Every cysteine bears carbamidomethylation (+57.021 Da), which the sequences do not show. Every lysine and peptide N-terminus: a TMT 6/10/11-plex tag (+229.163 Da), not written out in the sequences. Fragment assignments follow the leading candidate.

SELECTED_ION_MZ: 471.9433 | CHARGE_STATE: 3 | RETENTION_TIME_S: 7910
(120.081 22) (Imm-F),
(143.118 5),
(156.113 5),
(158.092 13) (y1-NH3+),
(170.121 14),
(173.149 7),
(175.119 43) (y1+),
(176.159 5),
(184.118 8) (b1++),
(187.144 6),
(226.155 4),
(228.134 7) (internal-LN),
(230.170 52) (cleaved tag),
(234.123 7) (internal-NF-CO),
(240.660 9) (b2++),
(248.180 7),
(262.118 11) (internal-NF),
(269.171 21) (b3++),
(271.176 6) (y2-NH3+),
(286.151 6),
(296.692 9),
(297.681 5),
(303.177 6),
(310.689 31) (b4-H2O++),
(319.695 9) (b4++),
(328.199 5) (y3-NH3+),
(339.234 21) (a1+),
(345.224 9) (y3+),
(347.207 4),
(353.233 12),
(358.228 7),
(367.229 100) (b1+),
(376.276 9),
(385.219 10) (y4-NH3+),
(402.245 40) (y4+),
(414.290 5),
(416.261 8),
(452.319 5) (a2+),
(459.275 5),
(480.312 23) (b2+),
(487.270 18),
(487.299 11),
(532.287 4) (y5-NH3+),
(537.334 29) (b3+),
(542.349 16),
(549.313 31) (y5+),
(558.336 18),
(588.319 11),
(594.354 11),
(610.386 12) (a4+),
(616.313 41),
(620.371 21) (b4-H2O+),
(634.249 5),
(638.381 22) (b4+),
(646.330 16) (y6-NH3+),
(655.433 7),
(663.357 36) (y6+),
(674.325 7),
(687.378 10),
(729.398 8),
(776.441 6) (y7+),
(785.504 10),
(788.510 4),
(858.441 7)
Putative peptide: HLGTLNFGGIR - 0.99
Monoisotopic mass: 1412.8091 Da
Mass error: -0.7 ppm
Share of listed intensity explained: 67%
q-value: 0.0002
Protein match: V-type proton ATPase 116 kDa subunit a 1 (ATP6V0A1, Q93050)
Organism: Homo sapiens
Residues whose order the peaks leave open: G9-I10

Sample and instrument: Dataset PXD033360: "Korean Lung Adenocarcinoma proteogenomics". Species of origin: Homo sapiens. The sample: material: lung tissue; clinical group: never-smoker lung adenocarcinoma without EGFR or ALK alteration; extract: tryptic peptides, high-pH reversed-phase fraction, global proteome; fraction: 19. Enzymatic digestion was performed using trypsin. For these measurements the instrument was Q Exactive and fragmentation was done by HCD.